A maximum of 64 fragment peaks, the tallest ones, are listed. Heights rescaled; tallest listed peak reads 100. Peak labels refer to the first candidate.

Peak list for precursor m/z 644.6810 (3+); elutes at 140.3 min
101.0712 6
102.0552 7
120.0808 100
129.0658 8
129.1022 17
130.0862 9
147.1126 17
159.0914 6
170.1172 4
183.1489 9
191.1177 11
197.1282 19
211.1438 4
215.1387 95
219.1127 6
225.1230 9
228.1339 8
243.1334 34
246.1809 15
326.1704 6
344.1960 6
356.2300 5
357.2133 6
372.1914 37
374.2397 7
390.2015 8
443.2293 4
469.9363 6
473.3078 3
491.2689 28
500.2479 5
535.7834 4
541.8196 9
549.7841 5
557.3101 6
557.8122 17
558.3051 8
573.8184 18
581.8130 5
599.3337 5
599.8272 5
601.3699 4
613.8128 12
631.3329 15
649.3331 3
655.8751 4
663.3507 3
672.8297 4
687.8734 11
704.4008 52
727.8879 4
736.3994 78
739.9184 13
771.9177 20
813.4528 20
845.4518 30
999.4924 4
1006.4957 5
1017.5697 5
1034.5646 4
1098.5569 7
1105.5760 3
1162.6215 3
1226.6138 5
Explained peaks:
m/z 147.1126: y1+
m/z 246.1809: y2+
m/z 374.2397: y3+
m/z 473.3078: y4+
m/z 601.3699: y6+
m/z 573.8184: y10++
m/z 631.3329: y11++
m/z 687.8734: y12++
m/z 736.3994: y13++
m/z 771.9177: y14++
m/z 845.4518: y15++
m/z 243.1334: b2+
m/z 390.2015: b3+
m/z 129.1022: y1-H2O+
m/z 130.0862: y1-NH3+
m/z 356.2300: y3-H2O+
m/z 357.2133: y3-NH3+
m/z 541.8196: y10-CH4SO++
m/z 599.3337: y11-CH4SO++
m/z 655.8751: y12-CH4SO++
m/z 704.4008: y13-CH4SO++
m/z 727.8879: y13-NH3++
m/z 739.9184: y14-CH4SO++
m/z 813.4528: y15-CH4SO++
m/z 225.1230: b2-H2O+
m/z 372.1914: b3-H2O+
m/z 443.2293: b4-H2O+
m/z 102.0552: a1+
m/z 215.1387: a2+
m/z 129.0658: internal GA
m/z 183.1489: internal PL-CO
m/z 191.1177: internal FA-CO
m/z 211.1438: internal PL
m/z 219.1127: internal FA
m/z 228.1339: internal VQ
m/z 326.1704: internal PLD
m/z 101.0712: imm. Q
m/z 120.0808: imm. F
ID: EIFAPLDERM(+15.99)LGAVQVK
Assignment confidence: 99%
Could also be: none found
PTMs: oxidation on M10 | Formula: C86H142N22O26S | Monoisotopic mass: 1931.0186 Da | Error: +1.3 ppm | Explained intensity: 80% | Bonds covered: 11 of 16 | Protein: Syntaxin-binding protein 6 (STXBP6, Q8NFX7) | Taxon: Homo sapiens

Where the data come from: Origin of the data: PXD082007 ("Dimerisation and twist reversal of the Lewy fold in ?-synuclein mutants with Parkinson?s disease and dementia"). The sample derives from Homo sapiens. Sample details: material: brain; extract: sarkosyl-insoluble fraction; clinical group: Parkinson's disease; method: label-free LC-MS/MS, Q Exactive Plus. Enzymatic digestion was performed using trypsin. Fragmentation technique: HCD.